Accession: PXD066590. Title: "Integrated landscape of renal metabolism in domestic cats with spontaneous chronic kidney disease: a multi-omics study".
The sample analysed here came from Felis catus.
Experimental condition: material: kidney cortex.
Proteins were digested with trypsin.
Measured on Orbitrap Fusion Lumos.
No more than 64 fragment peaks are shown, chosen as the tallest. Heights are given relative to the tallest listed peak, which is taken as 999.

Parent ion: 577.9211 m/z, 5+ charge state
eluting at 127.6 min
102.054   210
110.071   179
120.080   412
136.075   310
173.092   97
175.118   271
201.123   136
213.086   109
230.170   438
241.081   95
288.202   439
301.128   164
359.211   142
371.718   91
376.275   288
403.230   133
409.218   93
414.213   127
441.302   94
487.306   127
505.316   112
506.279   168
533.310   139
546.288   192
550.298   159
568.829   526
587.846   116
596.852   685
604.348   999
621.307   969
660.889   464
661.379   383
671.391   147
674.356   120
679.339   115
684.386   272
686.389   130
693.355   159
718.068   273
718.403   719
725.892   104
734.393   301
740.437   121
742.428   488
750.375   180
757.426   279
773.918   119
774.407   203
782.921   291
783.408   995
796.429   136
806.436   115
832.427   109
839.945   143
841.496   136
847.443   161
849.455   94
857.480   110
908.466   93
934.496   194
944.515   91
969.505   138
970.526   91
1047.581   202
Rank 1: (tmt)-EFDLTK(tmt)EEDLAALRHEIELR - 99%
Modifications: a TMT 6/10/11-plex tag on the N-terminus and a TMT 6/10/11-plex tag on K6 | Calculated mass: 2884.5700 Da | Precursor error: -0.3 ppm | Backbone bonds with an ion: 15 of 19
Matched peaks:
102.054   210 "immonium E"
110.071   179 "immonium H"
120.080   412 "immonium F"
136.075   310 "n/a"
173.092   97 "n/a"
175.118   271 "y1"
201.123   136 "n/a"
213.086   109 "n/a"
230.170   438 "tag ion"
241.081   95 "n/a"
288.202   439 "y2"
301.128   164 "n/a"
359.211   142 "b1"
371.718   91 "n/a"
376.275   288 "n/a"
403.230   133 "y10 3+"
409.218   93 "n/a"
414.213   127 "n/a"
441.302   94 "n/a"
487.306   127 "K(tmt)E internal"
505.316   112 "n/a"
506.279   168 "b2"
533.310   139 "y8 2+"
546.288   192 "n/a"
550.298   159 "n/a"
568.829   526 "y9 2+"
587.846   116 "b6-H2O 2+"
596.852   685 "b6 2+"
604.348   999 "y10 2+"
621.307   969 "b3"
660.889   464 "y11 2+"
661.379   383 "n/a"
671.391   147 "n/a"
674.356   120 "n/a"
679.339   115 "n/a"
684.386   272 "y15 3+"
686.389   130 "n/a"
693.355   159 "n/a"
718.068   273 "y16 3+"
718.403   719 "y12 2+"
725.892   104 "b8 2+"
734.393   301 "b4"
740.437   121 "n/a"
742.428   488 "n/a"
750.375   180 "n/a"
757.426   279 "n/a"
773.918   119 "y13-H2O 2+"
774.407   203 "b9-H2O 2+"
782.921   291 "y13 2+"
783.408   995 "b9 2+"
796.429   136 "y6"
806.436   115 "n/a"
832.427   109 "n/a"
839.945   143 "b10 2+"
841.496   136 "n/a"
847.443   161 "y14 2+"
849.455   94 "n/a"
857.480   110 "n/a"
908.466   93 "n/a"
934.496   194 "n/a"
944.515   91 "n/a"
969.505   138 "n/a"
970.526   91 "n/a"
1047.581   202 "n/a"